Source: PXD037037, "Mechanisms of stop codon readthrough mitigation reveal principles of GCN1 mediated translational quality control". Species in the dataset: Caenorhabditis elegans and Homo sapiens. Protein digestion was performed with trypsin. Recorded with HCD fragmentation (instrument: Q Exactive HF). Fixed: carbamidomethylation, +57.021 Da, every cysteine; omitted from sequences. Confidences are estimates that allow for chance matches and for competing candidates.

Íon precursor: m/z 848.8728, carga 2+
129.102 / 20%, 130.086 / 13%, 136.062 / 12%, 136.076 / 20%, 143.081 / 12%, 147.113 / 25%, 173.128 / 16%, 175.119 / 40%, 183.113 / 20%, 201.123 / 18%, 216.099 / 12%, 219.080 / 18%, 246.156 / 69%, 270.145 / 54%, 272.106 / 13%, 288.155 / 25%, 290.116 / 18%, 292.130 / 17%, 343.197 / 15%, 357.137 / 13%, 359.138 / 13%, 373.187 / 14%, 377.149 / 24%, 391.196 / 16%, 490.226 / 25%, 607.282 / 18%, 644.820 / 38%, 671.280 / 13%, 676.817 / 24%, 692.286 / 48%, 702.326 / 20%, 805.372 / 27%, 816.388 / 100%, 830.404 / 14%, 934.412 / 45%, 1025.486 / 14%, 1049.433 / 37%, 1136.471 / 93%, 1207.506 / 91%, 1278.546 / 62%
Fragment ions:
y1 +R: 175.119
y2 +A: 246.156
y6: 692.286
y7 +I: 805.372
y8 +E: 934.412
y9 +D: 1049.433
y10 +S: 1136.471
y12 +AA: 1278.546
b2 +LS: 201.123
b3 +S: 288.155
b12: 1207.506
b2-H2O: 183.113
b3-H2O: 270.145
a2: 173.128
int. AA: 143.081
int. SM: 219.080
int. SMA-H2O: 272.106
int. SMA: 290.116
int. SSMA: 377.149
Best match: LSSMAASDEISDEDAR
Est. probability: 0.99
Modified residues: none; Theoretical neutral mass: 1695.7258 Da; Cleavages seen: 11 of 15; Organism: Caenorhabditis elegans; Precursor neutral mass: 1695.731 Da